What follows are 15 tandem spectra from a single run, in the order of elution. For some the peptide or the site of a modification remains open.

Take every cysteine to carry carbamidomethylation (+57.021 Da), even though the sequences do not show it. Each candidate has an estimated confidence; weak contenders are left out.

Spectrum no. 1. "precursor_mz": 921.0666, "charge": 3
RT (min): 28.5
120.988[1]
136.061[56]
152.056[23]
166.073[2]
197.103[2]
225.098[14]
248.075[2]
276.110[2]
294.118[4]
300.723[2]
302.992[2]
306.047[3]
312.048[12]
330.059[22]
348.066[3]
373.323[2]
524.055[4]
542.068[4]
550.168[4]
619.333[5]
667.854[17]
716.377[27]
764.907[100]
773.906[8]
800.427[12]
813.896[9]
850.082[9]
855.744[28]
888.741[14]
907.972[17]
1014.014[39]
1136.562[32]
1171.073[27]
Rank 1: SHS(ph)GTSPDNTAPPPPPPRPQPSHS(ph)R
How sure: tentative
Other possibilities: SHS(ph)GTSPDNTAPPPPPPRPQPS(ph)HSR, speculative
The doubt is over which residue is modified.
Fragment matches under the best match:
a2 197.103
b2 225.098
b3-H3PO4 294.118
b5 550.168
y11-H3PO4++ 619.333
y12-H3PO4++ 667.854
y13-H3PO4++ 716.377
y14-H3PO4++ 764.907
y15-H3PO4++ 800.427
y14++ 813.896
y17-H3PO4++ 907.972
y19-H3PO4++ 1014.014
y22-H3PO4++ 1136.562

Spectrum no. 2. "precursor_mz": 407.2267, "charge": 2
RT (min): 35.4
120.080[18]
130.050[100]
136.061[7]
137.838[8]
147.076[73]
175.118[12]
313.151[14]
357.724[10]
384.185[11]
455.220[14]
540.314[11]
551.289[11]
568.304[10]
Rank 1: EPVELAR
How sure: tentative
Other possibilities: -
Fragment matches:
y1 175.118
b4 455.220
b5 568.304

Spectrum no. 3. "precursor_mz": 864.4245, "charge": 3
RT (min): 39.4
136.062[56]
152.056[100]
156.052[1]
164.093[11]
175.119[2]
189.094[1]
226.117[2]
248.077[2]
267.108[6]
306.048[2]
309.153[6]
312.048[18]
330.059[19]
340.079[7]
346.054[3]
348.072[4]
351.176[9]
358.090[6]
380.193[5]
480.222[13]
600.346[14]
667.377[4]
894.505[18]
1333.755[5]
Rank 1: VNHEPEPAGGATPGATLPKS(ph)PSQLR
How sure: good
Other possibilities: -
Chemical formula: C108H176N33O39P
Taxon: Homo sapiens
Fragment matches:
y1 175.119
internal PAG 226.117
b3 351.176
b4 480.222
y5 600.346
y13-H3PO4++ 667.377
y8-H3PO4 894.505
y13-H3PO4 1333.755

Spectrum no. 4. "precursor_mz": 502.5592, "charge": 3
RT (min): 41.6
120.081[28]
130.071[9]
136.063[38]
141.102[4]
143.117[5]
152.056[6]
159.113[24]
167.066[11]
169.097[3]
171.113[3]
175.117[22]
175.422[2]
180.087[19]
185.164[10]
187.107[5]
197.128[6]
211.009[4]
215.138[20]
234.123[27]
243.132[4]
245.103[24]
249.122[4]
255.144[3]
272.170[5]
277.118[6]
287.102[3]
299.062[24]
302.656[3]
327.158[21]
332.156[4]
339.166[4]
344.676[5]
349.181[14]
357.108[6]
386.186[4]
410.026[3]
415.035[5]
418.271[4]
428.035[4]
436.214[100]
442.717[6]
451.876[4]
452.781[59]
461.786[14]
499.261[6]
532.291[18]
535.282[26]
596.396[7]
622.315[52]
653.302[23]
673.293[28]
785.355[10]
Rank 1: APS(ph)TYGGGLSVSSSR
How sure: tentative
Other possibilities: APST(ph)YGGGLSVSSSR, tentative
The doubt is over which residue is modified.
Taxon: Homo sapiens
Fragment matches under the best match:
a2 141.102
b2 169.097
y1 175.117
y6-H2O++ 302.656
y3-NH3 332.156
b4-H3PO4 339.166
y3 349.181
y4 436.214
y5 535.282
y6 622.315
b8-H3PO4 673.293

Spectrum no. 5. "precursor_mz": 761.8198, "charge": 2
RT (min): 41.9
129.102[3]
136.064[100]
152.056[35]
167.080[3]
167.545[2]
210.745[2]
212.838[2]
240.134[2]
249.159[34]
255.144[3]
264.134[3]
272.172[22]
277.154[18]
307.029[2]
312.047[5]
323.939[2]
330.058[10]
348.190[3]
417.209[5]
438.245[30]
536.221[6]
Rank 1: YIAS(ph)VQGSTPS(ph)PR
How sure: fair
Other possibilities: YIASVQGST(ph)PS(ph)PR, speculative; YIASVQGS(ph)TPS(ph)PR, speculative
The doubt is over which residue is modified.
Taxon: Homo sapiens
Fragment matches under the best match:
a2 249.159
y2-NH3 255.144
y2 272.172
b2 277.154
b3 348.190
b4-H3PO4 417.209
y4-H3PO4 438.245
y4 536.221

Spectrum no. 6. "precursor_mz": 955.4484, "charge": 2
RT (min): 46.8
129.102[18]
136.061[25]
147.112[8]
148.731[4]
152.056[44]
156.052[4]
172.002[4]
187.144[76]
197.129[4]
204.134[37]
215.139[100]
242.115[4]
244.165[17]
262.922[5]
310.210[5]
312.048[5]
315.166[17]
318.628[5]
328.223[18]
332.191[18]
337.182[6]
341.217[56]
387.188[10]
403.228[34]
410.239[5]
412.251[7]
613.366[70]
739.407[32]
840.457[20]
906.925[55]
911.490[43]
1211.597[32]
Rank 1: TLLTGDGGGEATGS(ph)PLAQGK
How sure: good
Other possibilities: -
Chemical formula: C76H129N22O33P
Taxon: Homo sapiens
Fragment matches:
y1-H2O 129.102
y1 147.112
a2 187.144
b2-H2O 197.129
y2 204.134
b2 215.139
b3-H2O 310.210
y3-NH3 315.166
b3 328.223
y3 332.191
internal LTGD 387.188
y4 403.228
internal PLAQ 410.239
y6 613.366
y8-H3PO4 739.407
y9-H3PO4 840.457
y10-H3PO4 911.490
y14-H3PO4 1211.597

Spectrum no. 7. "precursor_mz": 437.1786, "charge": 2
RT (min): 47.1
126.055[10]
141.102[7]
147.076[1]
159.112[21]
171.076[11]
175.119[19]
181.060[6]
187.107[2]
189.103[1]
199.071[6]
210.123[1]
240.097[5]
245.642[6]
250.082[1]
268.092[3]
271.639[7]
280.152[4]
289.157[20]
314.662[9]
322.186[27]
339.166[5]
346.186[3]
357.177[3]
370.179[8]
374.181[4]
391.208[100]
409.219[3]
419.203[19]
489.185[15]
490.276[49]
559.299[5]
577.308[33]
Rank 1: (pyro)-QSSVS(ph)FR
How sure: firm
Other possibilities: -
Chemical formula: C34H53N10O15P
Taxon: Homo sapiens
Fragment matches:
internal SV-CO 159.112
a2 171.076
y1 175.119
b2-H2O 181.060
internal SV 187.107
b2 199.071
y4-H3PO4++ 245.642
b3-H2O 268.092
y5-H3PO4++ 289.157
y2 322.186
y3-H3PO4 391.208
y3 489.185
y4-H3PO4 490.276
y5-H3PO4 577.308

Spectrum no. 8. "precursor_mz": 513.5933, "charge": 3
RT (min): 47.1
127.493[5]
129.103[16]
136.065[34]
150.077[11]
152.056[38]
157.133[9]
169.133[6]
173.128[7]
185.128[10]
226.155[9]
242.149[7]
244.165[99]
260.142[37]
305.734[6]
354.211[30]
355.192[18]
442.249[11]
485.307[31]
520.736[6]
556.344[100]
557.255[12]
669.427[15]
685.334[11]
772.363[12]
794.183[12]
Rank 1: KMS(ph)IQDSLALQPK
How sure: good
Other possibilities: KMSIQDS(ph)LALQPK, speculative
The doubt is over which residue is modified.
Chemical formula: C63H112N17O23PS
Taxon: Homo sapiens
Fragment matches under the best match:
y1-H2O 129.103
internal LA-CO 157.133
internal LA 185.128
y2-H2O 226.155
internal IQ 242.149
y2 244.165
b2 260.142
y3-H2O 354.211
y3-NH3 355.192
b4-H3PO4 442.249
y4 485.307
y5 556.344
y6 669.427
b6-H3PO4 685.334
b7-H3PO4 772.363

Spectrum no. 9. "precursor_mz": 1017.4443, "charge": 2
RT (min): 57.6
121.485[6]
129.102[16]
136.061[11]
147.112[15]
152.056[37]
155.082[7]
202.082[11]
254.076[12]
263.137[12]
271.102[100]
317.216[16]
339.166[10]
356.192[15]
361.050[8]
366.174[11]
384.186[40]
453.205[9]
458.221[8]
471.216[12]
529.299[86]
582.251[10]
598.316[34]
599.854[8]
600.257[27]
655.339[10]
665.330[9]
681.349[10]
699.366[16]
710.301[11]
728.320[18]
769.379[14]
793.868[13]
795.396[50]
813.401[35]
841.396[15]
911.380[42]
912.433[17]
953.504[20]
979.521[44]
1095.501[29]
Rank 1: SNS(ph)LSEQLAINTS(ph)PDAVK
How sure: tentative
Other possibilities: SNSLS(ph)EQLAINTS(ph)PDAVK, speculative; S(ph)NSLSEQLAINTS(ph)PDAVK, speculative
The doubt is over which residue is modified.
Taxon: Homo sapiens
Fragment matches under the best match:
y1-H2O 129.102
y1 147.112
b2 202.082
b3-H3PO4 271.102
y3 317.216
b4-H3PO4 384.186
internal LSEQ 458.221
b5-H3PO4 471.216
y5 529.299
y6-H3PO4 598.316
b6-H3PO4 600.257
y7-H3PO4 699.366
b7-H3PO4 728.320
y8-H3PO4 813.401
b8-H3PO4 841.396
y8 911.380
b9-H3PO4 912.433
y10 1095.501

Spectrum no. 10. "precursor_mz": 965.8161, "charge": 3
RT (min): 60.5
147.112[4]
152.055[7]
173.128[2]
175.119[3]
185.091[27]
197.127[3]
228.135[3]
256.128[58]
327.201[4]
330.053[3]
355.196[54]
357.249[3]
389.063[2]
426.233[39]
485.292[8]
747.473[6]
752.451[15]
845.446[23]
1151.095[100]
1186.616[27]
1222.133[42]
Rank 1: (ac)-AAAVAAPLAAGGEEAAATTSVPGS(ph)PGLPGRR
How sure: fair
Other possibilities: (ac)-AAAVAAPLAAGGEEAAATTS(ph)VPGSPGLPGRR, speculative
The doubt is over which residue is modified.
Fragment matches under the best match:
y1 175.119
b2 185.091
internal VP 197.127
a3 228.135
b3 256.128
a4 327.201
b4 355.196
b5 426.233
y4 485.292
y7 752.451
y25-H3PO4++ 1151.095
y26-H3PO4++ 1186.616
y27-H3PO4++ 1222.133

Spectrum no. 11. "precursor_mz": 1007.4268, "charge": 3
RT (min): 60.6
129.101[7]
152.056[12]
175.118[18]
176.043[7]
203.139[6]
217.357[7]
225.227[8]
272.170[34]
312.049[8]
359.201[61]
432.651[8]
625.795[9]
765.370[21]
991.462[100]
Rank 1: NRNS(ph)ASQVASSLENMDMNPECFVSPR
How sure: speculative
Other possibilities: NRNSAS(ph)QVASSLENMDMNPECFVSPR, speculative; NRNSASQVAS(ph)SLENMDMNPECFVSPR, speculative; NRNSASQVASS(ph)LENMDMNPECFVSPR, speculative
The doubt is over which residue is modified.
Fragment matches under the best match:
y1 175.118
y2 272.170
y3 359.201
y6 765.370
y8 991.462

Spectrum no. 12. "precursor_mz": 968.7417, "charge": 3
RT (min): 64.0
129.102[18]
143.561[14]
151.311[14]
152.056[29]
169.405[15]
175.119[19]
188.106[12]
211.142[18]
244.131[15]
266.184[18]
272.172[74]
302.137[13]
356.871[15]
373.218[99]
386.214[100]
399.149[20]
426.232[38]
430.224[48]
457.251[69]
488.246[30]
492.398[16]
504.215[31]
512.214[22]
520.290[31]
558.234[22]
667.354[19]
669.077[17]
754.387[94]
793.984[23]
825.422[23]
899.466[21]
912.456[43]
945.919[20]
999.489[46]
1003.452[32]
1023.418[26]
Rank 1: KDS(ph)LPDADLASCGSLS(ph)QSSASFFTPR
How sure: tentative
Other possibilities: KDS(ph)LPDADLASCGS(ph)LSQSSASFFTPR, speculative; KDS(ph)LPDADLAS(ph)CGSLSQSSASFFTPR, speculative; KDSLPDADLAS(ph)CGSLS(ph)QSSASFFTPR, speculative
The doubt is over which residue is modified.
Fragment matches under the best match:
y1 175.119
internal LP 211.142
b2 244.131
y2 272.172
y3 373.218
internal PDAD 399.149
b4-H3PO4 426.232
y4 520.290
y5 667.354
y6 754.387
y7 825.422
y8 912.456
y9 999.489

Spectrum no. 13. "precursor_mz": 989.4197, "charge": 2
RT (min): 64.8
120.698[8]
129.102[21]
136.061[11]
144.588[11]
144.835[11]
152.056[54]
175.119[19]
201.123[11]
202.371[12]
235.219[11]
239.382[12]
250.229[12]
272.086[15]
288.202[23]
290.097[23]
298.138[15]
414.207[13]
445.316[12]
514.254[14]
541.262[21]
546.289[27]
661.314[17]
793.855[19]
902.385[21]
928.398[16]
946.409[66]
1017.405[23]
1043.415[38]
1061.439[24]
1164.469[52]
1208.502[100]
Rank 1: no confident match

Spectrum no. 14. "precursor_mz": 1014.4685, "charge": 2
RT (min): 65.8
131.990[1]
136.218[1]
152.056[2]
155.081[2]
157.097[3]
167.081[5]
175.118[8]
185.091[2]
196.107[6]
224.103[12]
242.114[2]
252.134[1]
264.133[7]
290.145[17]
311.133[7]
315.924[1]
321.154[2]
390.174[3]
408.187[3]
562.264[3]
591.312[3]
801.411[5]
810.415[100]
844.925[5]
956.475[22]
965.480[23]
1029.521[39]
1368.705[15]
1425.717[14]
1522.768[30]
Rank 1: SPGS(ph)PPGPELPIETALDDR
How sure: good
Other possibilities: -
Chemical formula: C84H135N22O34P
Taxon: Homo sapiens
Fragment matches:
internal PG 155.081
a2 157.097
b2-H2O 167.081
y1 175.118
b2 185.091
b3-H2O 224.103
b3 242.114
internal PPG 252.134
y2 290.145
b4-H3PO4 311.133
b5-H3PO4 408.187
b7-H3PO4 562.264
internal PPGPEL 591.312
y15-H2O++ 801.411
y15++ 810.415
y16-H3PO4++ 844.925
parent-H3PO4++ 965.480
y9 1029.521
y12 1368.705
y13 1425.717
y14 1522.768

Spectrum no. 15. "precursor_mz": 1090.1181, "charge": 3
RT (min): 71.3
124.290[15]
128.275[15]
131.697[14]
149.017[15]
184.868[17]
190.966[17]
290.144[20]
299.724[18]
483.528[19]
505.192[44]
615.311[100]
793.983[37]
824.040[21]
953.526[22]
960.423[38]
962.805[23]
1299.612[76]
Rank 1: YEEPEY(ph)DIPAFGFDSEPELSEEPVEDR
How sure: tentative
Other possibilities: YEEPEYDIPAFGFDS(ph)EPELSEEPVEDR, speculative
The doubt is over which residue is modified.
Fragment matches under the best match:
y2 290.144
y5 615.311
y8 960.423
y11 1299.612

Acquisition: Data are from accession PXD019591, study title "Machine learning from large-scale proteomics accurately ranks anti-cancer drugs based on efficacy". organism=Homo sapiens. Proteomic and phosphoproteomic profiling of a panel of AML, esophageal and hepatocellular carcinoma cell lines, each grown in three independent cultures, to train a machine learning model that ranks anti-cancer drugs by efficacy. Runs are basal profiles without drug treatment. Sample conditions: material: cancer cell line. The peptides result from digestion with trypsin. Recorded on Q Exactive Plus.